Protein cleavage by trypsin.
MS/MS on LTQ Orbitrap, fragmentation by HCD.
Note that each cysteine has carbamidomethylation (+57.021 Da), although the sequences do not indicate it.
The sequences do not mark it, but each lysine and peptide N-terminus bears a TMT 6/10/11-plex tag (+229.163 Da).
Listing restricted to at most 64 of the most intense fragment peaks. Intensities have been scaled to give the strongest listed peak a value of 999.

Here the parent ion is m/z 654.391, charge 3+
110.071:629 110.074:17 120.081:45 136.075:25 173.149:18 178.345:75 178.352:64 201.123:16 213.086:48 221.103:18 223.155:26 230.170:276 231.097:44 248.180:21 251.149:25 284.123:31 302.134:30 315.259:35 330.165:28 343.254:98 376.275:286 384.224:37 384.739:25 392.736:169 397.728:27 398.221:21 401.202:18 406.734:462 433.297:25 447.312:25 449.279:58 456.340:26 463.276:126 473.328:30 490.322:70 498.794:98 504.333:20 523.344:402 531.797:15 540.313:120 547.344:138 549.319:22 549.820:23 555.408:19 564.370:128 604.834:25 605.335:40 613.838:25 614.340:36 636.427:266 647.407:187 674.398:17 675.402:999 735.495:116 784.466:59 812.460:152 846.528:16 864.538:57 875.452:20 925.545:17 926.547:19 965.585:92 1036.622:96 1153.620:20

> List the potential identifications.
* LFGQHLATEVIFK, 99%

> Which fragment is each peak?
b(4) = 675.402, immonium H = 110.071, b(5)++ = 406.734, y(2) = 523.344, y(1) = 376.275, tag ion = 230.170, y(3) = 636.427, a(4) = 647.407, b(5) = 812.460, b(3) = 547.344, b(6)++ = 463.276, b(8)-H2O++ = 540.313, y(4) = 735.495, b(1) = 343.254, b(7)++ = 498.794, y(7) = 1036.622, y(6) = 965.585, b(2) = 490.322, a(5) = 784.466, y(5) = 864.538, int TE-H2O = 213.086, immonium F = 120.081, int TE = 231.097, b(9)++ 13C = 614.340, a(1) = 315.259, int ATE-H2O = 284.123, int ATE = 302.134, int TEV = 330.165, b(5)-H2O++ = 397.728, int HL-CO = 223.155, b(9)-H2O++ = 604.834, b(9)++ = 613.838, int HL = 251.149, b(8)++ 13C = 549.820, b(8)++ = 549.319, b(5)-NH3++ = 398.221, b(6) 13C = 926.547, int ATEV = 401.202, b(6) = 925.545, y(5)-H2O = 846.528

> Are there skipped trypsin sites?
None were missed.

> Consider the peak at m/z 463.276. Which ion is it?
That peak, m/z 463.276, is b(6)++: the first 6 residues (LFGQHL), charge 2+.

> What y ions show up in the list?
y1, y2, y3, y4, y5, y6 and y7.